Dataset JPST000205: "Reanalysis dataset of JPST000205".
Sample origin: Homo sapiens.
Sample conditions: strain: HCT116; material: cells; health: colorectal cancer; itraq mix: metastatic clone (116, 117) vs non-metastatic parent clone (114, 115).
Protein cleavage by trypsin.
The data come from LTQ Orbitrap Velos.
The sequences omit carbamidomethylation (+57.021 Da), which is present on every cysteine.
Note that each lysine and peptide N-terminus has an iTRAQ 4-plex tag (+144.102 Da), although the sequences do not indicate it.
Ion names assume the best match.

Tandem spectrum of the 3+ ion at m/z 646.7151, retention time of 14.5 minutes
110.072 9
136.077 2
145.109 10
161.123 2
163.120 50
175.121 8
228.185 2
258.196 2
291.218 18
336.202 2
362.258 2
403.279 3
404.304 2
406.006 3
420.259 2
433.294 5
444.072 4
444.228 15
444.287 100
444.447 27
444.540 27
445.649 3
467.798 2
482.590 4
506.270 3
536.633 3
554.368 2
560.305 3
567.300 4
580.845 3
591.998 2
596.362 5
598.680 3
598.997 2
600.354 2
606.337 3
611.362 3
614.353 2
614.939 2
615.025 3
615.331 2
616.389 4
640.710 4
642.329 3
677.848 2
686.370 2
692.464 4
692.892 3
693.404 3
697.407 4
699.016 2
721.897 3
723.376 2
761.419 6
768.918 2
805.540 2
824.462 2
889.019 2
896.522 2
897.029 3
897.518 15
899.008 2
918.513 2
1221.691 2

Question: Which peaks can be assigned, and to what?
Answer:
y1 +K: 291.218
y2 +E: 420.259
y3 +K: 692.464
y4 +I: 805.540
y4^2+: 403.279
y5^2+ +E: 467.798
y8 +ASE: 1221.691
y8^2+: 611.362
y9^2+ +Y: 692.892
y10^2+ +H: 761.419
b2 +KH: 554.368
b7^2+: 567.300
b10^2+ +IKE: 824.462
b8-NH3^2+: 615.331
precursor-H2O^3+: 640.710
imm. H: 110.072
imm. Y: 136.077
intact tag: 145.109

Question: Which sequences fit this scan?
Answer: KHYASEEIKEK (0.90)